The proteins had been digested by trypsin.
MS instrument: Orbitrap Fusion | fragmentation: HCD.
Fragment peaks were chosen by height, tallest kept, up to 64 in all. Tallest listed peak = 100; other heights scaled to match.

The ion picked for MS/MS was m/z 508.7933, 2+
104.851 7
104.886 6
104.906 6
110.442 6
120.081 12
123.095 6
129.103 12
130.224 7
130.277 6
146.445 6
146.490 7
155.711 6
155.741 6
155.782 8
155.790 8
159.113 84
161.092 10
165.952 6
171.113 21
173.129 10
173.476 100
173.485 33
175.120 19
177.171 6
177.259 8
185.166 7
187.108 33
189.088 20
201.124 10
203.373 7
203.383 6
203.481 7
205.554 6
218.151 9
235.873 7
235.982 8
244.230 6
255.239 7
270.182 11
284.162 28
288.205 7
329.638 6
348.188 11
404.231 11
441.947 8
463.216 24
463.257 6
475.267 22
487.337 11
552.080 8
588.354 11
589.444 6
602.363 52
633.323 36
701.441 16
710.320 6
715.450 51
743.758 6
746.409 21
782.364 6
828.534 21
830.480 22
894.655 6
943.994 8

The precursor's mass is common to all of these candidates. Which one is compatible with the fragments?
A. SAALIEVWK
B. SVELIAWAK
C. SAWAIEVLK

B, that is, SVELIAWAK. b and y ion matches: 0 for A, 7 for B and 0 for C.

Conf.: 99%
Explained peaks:
129.103 → y1-H2O
159.113 → a2
187.108 → b2
201.124 → y2-NH3
218.151 → y2
404.231 → y3
475.267 → y4
588.354 → y5
701.441 → y6
830.480 → y7